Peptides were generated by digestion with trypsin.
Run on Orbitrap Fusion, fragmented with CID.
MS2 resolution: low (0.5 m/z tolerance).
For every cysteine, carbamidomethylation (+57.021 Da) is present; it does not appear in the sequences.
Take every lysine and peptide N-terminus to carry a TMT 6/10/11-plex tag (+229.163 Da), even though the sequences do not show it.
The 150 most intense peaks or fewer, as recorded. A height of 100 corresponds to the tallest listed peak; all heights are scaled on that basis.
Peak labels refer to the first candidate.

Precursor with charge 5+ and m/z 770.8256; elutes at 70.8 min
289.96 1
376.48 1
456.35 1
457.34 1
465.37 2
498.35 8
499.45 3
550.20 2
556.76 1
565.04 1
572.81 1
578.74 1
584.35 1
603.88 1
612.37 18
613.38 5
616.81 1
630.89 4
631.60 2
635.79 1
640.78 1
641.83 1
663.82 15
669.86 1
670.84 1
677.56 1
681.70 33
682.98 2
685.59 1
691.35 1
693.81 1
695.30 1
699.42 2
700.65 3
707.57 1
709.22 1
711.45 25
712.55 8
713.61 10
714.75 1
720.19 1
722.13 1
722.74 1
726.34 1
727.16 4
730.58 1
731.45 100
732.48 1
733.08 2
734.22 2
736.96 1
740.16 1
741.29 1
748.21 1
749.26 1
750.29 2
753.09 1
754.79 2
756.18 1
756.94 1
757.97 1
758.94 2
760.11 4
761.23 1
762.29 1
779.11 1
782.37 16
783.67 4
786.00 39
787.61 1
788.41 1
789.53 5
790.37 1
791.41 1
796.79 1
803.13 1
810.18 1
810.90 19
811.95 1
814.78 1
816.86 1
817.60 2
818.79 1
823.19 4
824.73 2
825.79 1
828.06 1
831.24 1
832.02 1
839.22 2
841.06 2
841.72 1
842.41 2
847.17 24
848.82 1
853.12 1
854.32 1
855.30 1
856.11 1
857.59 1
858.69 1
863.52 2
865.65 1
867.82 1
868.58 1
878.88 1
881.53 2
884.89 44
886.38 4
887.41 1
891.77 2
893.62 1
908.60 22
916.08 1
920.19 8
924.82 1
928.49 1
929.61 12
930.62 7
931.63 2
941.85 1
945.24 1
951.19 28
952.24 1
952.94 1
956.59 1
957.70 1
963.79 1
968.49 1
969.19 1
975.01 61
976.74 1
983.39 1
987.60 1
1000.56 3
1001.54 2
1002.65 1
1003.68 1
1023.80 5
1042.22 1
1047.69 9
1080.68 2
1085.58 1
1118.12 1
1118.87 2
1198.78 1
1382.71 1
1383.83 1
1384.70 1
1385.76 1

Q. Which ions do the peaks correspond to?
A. 498.35: y4 | 612.37: y5 | 711.45: y6 | 929.61: y8 | 465.37: y8^2 | 1000.56: y9 | 713.61: b5 | 842.41: b6 | 847.17: b22^3 | 884.89: b23^3 | 908.60: b24^3 | 951.19: b25^3 | 975.01: b26^3 | 782.37: y7 or b12^2 | 613.38: y5 13C | 712.55: y6 13C | 714.75: b5 13C | 930.62: y8 13C | 1001.54: y9 13C

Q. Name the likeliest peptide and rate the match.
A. VIGTLEEVHMPQNGINHPGITALAQAFAVNPLLR
Reliability: confident

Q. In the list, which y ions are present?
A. y4, y5, y6, y8 and y9.

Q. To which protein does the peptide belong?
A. Ran GTPase-activating protein 1 (RANGAP1, P46060), residues 206 to 239.

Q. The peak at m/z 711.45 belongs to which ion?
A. The peak at m/z 711.45 belongs to y6, i.e. the last 6 residues (VNPLLR), charge 1+.